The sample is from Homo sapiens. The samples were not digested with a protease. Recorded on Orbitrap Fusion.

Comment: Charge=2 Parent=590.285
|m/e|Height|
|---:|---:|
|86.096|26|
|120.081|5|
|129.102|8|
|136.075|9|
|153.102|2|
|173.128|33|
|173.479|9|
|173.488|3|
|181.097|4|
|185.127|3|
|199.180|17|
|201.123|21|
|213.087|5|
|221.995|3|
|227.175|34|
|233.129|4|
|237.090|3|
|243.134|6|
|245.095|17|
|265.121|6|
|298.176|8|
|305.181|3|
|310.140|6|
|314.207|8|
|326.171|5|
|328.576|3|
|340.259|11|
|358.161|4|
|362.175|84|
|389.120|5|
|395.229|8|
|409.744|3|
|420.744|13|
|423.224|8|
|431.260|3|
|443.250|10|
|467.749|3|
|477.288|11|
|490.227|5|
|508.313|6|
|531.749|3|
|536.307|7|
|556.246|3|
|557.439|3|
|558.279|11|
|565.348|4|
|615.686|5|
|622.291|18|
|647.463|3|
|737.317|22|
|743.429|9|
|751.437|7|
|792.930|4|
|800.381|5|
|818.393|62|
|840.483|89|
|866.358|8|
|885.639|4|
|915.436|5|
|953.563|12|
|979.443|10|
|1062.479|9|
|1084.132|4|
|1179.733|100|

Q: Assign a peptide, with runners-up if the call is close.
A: SLLEDPYPM(+15.99)V
Estimated confidence: 0.99

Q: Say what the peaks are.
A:
| m/z | ion |
|---|---|
| 265.121 | y(2) |
| 362.175 | y(3) |
| 622.291 | y(5) |
| 737.317 | y(6) |
| 866.358 | y(7) |
| 979.443 | y(8) |
| 201.123 | b(2) |
| 314.207 | b(3) |
| 443.250 | b(4) |
| 558.279 | b(5) |
| 818.393 | b(7) |
| 1062.479 | b(9) |
| 298.176 | y(3)-64 |
| 800.381 | b(7)-18 |
| 173.128 | a(2) |
| 213.087 | int(DP) |
| 243.134 | int(LE) |
| 245.095 | int(PM(+15.99)) |
| 358.161 | int(LED) |
| 86.096 | immonium L/I |
| 136.075 | immonium Y |
Looks chimeric with: LLLPPDIISKA [z=2] - b(2) 227.175, y(3) 305.181, b(3) 340.259, y(7) 743.429, y(8) 840.483, y(9) 953.563